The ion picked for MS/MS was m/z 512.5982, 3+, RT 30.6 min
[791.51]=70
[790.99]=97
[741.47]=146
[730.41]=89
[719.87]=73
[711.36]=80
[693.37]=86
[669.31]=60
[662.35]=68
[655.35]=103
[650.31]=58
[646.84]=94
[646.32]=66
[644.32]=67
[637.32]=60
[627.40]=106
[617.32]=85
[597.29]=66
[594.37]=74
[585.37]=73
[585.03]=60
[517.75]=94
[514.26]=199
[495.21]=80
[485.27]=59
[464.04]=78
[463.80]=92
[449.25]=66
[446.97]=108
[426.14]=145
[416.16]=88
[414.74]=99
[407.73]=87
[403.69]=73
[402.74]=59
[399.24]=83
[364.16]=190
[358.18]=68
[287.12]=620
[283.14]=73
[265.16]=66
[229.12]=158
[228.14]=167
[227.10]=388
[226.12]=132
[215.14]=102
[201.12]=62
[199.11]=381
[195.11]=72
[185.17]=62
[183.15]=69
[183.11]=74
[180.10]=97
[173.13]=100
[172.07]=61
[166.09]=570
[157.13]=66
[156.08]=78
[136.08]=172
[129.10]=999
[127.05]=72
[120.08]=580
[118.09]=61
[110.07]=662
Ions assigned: y1 at 118.09, y5 at 617.32, y6 at 730.41, y11++ at 655.35, y12++ at 719.87, b2 at 227.10, b7++ at 403.69, b9++ at 517.75, y2-H2O at 228.14, y2-NH3 at 229.12, y4-NH3 at 485.27, y11-NH3++ at 646.84, y12-NH3++ at 711.36, b11-NH3++ at 637.32, a2 at 199.11, Imm-H at 110.07
Ranking:
#1 PEINTNHLDKQQV	0.99
Elemental formula: C65H106N20O23
Calculated mass: 1534.7740 Da
Mass error: -0.8 ppm
Backbone bonds with an ion: 6 of 12
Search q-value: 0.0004
Protein match: Isopentenyl-diphosphate Delta-isomerase 1 (IDI1, Q13907)
Order taken from the database: I3-H7, K10-Q12

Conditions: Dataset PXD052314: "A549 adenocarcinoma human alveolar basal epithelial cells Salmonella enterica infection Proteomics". Species listed for the study: Escherichia coli and Homo sapiens. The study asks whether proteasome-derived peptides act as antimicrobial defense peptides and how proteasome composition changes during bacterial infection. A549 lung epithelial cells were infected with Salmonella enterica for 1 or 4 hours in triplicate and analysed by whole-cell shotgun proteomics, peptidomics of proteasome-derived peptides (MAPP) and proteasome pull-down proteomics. Recorded for this sample: strain: A549; material: cells. Digestion enzyme: none used. Spectra were acquired by HCD fragmentation; the instrument was Orbitrap Exploris 480.